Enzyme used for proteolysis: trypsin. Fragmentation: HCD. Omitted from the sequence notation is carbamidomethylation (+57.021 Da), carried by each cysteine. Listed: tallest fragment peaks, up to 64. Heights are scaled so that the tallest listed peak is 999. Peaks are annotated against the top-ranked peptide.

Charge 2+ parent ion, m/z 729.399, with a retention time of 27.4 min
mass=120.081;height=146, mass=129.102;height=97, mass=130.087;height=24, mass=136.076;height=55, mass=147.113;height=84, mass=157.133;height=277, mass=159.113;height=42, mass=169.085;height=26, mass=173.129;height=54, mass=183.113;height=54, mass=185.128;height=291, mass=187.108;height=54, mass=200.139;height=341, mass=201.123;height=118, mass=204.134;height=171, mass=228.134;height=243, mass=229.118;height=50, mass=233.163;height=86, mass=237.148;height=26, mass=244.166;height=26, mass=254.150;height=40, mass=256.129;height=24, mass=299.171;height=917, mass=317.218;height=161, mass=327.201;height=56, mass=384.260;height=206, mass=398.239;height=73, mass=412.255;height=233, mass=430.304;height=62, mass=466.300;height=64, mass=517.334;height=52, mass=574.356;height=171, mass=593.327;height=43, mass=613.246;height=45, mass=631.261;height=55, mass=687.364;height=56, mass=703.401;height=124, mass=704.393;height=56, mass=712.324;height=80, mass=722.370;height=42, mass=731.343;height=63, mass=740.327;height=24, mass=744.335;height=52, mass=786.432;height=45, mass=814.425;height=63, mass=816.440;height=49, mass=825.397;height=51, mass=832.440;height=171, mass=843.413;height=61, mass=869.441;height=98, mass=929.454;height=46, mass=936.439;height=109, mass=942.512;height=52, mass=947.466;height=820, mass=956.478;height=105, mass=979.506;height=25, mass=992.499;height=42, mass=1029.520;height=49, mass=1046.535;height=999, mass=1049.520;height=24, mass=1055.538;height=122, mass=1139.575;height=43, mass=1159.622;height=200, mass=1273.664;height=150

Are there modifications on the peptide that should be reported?
Yes, as follows: deamidation on Q7.

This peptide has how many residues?
Peptide length = 14 residues.

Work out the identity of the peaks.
{"y(1)-H2O": 129.102, "y(1)-NH3": 130.087, "y(1)": 147.113, "a(2)": 157.133, "internal SL-CO": 173.129, "internal SL-H2O": 183.113, "b(2)": 185.128, "y(2)-NH3": 187.108, "internal LN-CO": 200.139, "internal SL": 201.123, "y(2)": 204.134, "internal LN": 228.134, "b(3)": 299.171, "y(3)": 317.218, "internal NIV": 327.201, "a(4)": 384.260, "b(4)": 412.255, "y(4)": 430.304, "y(5)": 517.334, "y(6)": 574.356, "y(7)": 703.401, "y(8)-H2O": 814.425, "y(8)": 832.440, "y(9)-H2O": 929.454, "y(9)": 947.466, "y(10)": 1046.535, "y(11)": 1159.622, "y(12)": 1273.664}

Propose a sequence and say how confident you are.
ALNIVDQ[Deamidated]EGSLLGK
Conf.: 99%
Also possible: none

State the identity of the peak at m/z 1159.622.
Identity of m/z 1159.622: y(11) - the last 11 residues (IVDQEGSLLGK), charge 1+.

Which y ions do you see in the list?
y1, y2, y3, y4, y5, y6, y7, y8, y9, y10, y11 and y12.